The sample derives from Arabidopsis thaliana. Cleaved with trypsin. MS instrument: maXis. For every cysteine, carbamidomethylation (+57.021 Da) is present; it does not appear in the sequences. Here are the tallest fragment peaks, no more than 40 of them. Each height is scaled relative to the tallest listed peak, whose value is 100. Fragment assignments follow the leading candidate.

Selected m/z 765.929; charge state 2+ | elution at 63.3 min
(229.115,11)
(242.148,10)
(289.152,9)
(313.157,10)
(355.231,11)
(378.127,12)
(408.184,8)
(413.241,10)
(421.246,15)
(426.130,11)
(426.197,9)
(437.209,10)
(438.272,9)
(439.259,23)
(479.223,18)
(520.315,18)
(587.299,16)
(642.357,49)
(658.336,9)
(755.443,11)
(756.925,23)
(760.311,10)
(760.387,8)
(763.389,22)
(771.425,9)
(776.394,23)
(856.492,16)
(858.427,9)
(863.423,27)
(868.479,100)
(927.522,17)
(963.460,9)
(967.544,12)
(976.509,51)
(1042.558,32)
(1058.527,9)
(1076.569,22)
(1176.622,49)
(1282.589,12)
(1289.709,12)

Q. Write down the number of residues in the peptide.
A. Residues: 13.

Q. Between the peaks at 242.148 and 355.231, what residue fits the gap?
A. Peak-to-peak difference 113.083; matches leucine or isoleucine (L/I), residue mass 113.084.

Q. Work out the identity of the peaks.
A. b2 at 242.148 | b3 at 355.231 | y3 at 437.209 | b4-H2O at 438.272 | b4-NH3 at 439.259 | precursor-H2O 2+ at 756.925 | y6 at 776.394 | y7 at 863.423 | y8 at 976.509 | y10 at 1176.622 | y11 at 1289.709

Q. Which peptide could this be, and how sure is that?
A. QLITVLSPLEFDR
Certainty: secure, 99%
Another precursor seems to contribute: DYM[Oxidation]DSIGDSVDLVPIAAFHGR [z=3] - b3 at 426.130 | y5 at 587.299 | y6 at 658.336 | y7 at 771.425 | y8 at 868.479 | y9 at 967.544